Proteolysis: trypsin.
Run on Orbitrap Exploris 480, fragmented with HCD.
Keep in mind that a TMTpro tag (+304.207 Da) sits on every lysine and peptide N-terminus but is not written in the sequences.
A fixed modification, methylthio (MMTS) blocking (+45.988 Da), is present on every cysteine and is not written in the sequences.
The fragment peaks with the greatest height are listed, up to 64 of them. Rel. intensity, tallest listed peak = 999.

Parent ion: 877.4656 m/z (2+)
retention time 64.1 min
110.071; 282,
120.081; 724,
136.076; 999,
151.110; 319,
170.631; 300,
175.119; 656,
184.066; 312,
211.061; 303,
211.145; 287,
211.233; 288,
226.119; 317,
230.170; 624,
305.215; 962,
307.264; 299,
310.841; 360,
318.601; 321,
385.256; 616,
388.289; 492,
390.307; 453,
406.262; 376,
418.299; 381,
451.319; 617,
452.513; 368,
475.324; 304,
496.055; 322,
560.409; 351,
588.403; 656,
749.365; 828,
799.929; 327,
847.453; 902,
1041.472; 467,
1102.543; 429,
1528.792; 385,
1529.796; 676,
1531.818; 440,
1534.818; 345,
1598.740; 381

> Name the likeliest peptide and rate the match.
- LGIGM(ox)DTCVIPLR - near certain

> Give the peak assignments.
y1 175.12, y3 385.26, y7 847.45, b1 418.30, b2 475.32, b3 588.40, y10-CH4SO 1102.54, a1 390.31, a3 560.41, whole tag 305.22

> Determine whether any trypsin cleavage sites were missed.
No missed sites.